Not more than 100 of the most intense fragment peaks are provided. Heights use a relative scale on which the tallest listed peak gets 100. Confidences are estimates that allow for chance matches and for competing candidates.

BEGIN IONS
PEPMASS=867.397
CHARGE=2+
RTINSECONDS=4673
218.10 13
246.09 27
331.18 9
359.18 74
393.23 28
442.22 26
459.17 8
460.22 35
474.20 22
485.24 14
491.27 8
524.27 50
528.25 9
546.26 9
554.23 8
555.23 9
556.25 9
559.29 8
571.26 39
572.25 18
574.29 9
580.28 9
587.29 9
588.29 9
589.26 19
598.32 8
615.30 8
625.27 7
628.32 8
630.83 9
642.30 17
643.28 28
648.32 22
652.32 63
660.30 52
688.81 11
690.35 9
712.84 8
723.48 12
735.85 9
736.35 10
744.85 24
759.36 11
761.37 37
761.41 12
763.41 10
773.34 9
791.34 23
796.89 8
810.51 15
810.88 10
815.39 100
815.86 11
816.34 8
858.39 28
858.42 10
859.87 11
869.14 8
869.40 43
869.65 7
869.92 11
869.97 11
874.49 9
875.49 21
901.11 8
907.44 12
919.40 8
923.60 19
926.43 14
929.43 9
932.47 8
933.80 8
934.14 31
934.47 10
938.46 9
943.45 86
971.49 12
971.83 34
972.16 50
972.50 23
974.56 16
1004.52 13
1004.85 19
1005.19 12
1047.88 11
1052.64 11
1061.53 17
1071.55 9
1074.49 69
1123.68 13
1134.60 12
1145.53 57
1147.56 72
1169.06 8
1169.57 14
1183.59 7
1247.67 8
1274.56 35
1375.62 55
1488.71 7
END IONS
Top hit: NMLTEAMQYQMFAR (very high)
Modified residues: none
Chemical formula: C74H116N20O22S3
Calculated monoisotopic mass: 1732.7735 Da
Backbone bonds with an ion: 10 of 13
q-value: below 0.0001
Measured neutral mass: 1732.779 Da
Fragment ions: a2 218.10; b2 246.09; a3 331.18; b3 359.18; y3 393.23; b4-H2O 442.22; b4 460.22; y4 524.27; b5-H2O 571.26; b5 589.26; b6-H2O 642.30; b6-NH3 643.28; y5 652.32; b6 660.30; y12-H2O 2+ 735.85; y12-H2O 2+ M+1 736.35; y12 2+ 744.85; b7-H2O 773.34; b7 791.34; y6 815.39; parent-H2O 2+ 858.39; b8 919.40; y7-NH3 926.43; y7 943.45; y8 1074.49; y9 1145.53; y10 1274.56; y11 1375.62; y12 1488.71

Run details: The sample derives from Adineta vaga. Recorded for this sample: material: whole animal soluble protein extract. Enzymatic digestion was performed using trypsin. The spectra were recorded on timsTOF Pro.